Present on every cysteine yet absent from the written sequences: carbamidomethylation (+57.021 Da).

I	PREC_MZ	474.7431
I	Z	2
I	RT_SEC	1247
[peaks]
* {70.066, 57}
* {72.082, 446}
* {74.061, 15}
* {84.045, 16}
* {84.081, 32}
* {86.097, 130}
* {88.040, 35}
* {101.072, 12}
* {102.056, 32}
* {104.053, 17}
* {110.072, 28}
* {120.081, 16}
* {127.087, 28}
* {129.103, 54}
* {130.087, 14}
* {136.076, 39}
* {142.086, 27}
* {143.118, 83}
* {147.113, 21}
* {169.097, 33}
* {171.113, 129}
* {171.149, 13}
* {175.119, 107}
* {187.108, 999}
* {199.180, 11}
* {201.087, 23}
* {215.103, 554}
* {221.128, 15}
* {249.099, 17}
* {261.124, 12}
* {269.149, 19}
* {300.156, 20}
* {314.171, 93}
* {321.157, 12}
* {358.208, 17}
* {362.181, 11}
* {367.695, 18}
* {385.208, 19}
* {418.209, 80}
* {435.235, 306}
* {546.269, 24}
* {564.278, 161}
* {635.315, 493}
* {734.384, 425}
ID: DVVAEPYR
Assignment confidence: 0.99
Calculated monoisotopic mass: 947.4712 Da
Precursor error: +0.4 ppm
Share of listed intensity explained: 89%
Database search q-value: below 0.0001
Order taken from the database: D1-V2, P6-Y7
Fragment ions:
175.119 y1
435.235 y3
564.278 y4
635.315 y5
734.384 y6
367.695 y6++
215.103 b2
314.171 b3
385.208 b4
321.157 y2-NH3
418.209 y3-NH3
546.269 y4-H2O
88.040 a1
187.108 a2
143.118 internal-VA-CO
171.113 internal-VA
201.087 internal-AE
261.124 internal-PY
300.156 internal-VAE
70.066 immonium P
72.082 immonium V
84.045 immonium E-H2O
102.056 immonium E
136.076 immonium Y

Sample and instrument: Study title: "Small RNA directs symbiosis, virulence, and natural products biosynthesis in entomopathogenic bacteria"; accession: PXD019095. Organism of origin: Photorhabdus laumondii. Proteins were digested with trypsin. Data acquired on Q Exactive.